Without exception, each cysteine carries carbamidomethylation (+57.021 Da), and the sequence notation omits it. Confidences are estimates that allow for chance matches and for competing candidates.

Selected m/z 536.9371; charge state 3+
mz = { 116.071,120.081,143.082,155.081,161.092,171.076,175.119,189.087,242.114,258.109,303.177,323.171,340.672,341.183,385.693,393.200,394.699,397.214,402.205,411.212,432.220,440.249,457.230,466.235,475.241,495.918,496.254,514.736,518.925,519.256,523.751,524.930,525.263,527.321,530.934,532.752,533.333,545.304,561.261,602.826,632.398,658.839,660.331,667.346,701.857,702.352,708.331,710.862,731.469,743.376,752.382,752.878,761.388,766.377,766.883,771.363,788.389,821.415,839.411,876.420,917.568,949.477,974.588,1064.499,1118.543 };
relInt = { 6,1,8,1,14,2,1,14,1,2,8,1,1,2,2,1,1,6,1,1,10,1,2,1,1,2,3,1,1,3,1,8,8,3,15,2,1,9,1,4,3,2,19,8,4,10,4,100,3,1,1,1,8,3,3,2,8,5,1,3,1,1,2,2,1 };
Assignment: STSERFLQDLEQR - 0.99
Modifications: none
Matched intensity: 76%
Cleavages seen: 12 of 12
Annotated peaks:
y_1	175.119
y_2	303.177
y_3	432.220
y_4	545.304
y_5	660.331
y_6	788.389
y_6(2+)	394.699
y_9(2+)	602.826
y_10(2+)	667.346
y_11(2+)	710.862
y_12(2+)	761.388
b_2	189.087
b_5	561.261
b_6	708.331
b_7	821.415
b_7(2+)	411.212
b_8	949.477
b_8(2+)	475.241
b_9	1064.499
b_9(2+)	532.752
y_6-NH3	771.363
y_6-H2O(2+)	385.693
y_10-NH3(2+)	658.839
y_11-H2O(2+)	701.857
y_11-NH3(2+)	702.352
y_12-H2O(2+)	752.382
y_12-NH3(2+)	752.878
b_2-H2O	171.076
b_3-H2O	258.109
b_7-H2O(2+)	402.205
b_8-H2O(2+)	466.235
b_9-H2O(2+)	523.751
a_2	161.092
parent-H2O(3+)	530.934
immonium F	120.081

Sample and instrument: Conditions of this sample: run type: standard. Fragmentation technique: HCD. Origin: chemical peptide synthesis.